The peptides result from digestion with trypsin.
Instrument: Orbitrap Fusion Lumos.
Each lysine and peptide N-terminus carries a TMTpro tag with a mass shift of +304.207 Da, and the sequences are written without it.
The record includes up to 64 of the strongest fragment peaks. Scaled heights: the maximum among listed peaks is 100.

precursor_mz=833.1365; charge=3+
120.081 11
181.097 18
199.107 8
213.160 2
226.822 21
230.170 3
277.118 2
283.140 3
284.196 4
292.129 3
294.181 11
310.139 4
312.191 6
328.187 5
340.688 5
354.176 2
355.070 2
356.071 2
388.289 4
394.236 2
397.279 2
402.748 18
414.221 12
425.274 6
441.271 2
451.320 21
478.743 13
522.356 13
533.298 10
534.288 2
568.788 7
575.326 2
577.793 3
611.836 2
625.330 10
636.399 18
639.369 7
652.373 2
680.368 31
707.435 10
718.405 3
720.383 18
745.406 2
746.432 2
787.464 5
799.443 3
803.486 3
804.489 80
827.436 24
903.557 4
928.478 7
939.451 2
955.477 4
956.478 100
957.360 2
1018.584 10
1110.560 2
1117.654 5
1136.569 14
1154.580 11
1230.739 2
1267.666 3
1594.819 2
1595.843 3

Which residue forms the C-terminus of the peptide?
Lysine (K)

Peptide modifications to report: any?
Yes, it carries deamidation on Q6.

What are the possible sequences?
{"GGNFFQ(+0.98)PTILVDVPANAK": 0.99}

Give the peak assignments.
451.320 → y1
522.356 → y2
636.399 → y3
707.435 → y4
804.489 → y5
402.748 → y5(2+)
903.557 → y6
1018.584 → y7
1117.654 → y8
1230.739 → y9
533.298 → b3
680.368 → b4
827.436 → b5
956.478 → b6
1154.580 → b8
1267.666 → b9
787.464 → y5-NH3
394.236 → y5-NH3(2+)
939.451 → b6-NH3
1136.569 → b8-H2O
652.373 → a4
799.443 → a5
928.478 → a6
181.097 → internal PT-H2O
199.107 → internal PT
213.160 → internal LV
277.118 → internal FQ(+0.98)
283.140 → internal PAN
294.181 → internal PTI-H2O
312.191 → internal PTI
328.187 → internal LVD
354.176 → internal PANA
425.274 → internal PTIL
441.271 → internal ILVD
639.369 → internal PTILVD
120.081 → immonium F

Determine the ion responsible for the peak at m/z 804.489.
Ion: y5. m/z: 804.489. Corresponds to the last 5 residues (PANAK), charge 1+.

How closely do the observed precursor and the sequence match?
The theoretical value, m/z 833.1364, yields a relative error of +0.1 ppm.